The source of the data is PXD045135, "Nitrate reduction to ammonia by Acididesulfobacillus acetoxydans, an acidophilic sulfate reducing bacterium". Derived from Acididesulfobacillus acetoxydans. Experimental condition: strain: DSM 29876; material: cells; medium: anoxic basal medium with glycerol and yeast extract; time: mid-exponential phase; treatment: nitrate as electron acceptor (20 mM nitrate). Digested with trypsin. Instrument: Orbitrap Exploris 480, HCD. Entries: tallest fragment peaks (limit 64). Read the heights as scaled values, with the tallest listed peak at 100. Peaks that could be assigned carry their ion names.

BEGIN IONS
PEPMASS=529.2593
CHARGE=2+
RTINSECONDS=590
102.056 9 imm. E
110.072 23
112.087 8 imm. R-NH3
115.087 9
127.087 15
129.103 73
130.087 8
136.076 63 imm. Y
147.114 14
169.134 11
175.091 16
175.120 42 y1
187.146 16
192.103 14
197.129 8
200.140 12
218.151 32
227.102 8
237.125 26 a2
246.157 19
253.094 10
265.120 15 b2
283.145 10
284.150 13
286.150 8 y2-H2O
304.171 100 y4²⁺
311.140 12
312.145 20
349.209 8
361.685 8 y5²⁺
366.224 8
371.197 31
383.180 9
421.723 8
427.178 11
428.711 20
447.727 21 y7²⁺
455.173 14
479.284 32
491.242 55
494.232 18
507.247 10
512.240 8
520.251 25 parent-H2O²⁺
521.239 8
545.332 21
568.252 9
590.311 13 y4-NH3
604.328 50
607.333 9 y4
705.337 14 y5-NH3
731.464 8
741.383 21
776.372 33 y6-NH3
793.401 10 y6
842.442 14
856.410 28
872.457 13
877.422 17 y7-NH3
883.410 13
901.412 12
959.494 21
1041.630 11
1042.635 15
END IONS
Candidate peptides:
1) YTADFRER 99%
From protein: Aldehyde oxidase and xanthine dehydrogenase, a/b hammerhead domain protein (DEACI_0301, A0A8S0W9Z3); Protein positions: 25-32; Species: Acididesulfobacillus acetoxydans; Measured neutral mass: 1056.504 Da; Residues whose order the peaks leave open: F5-E7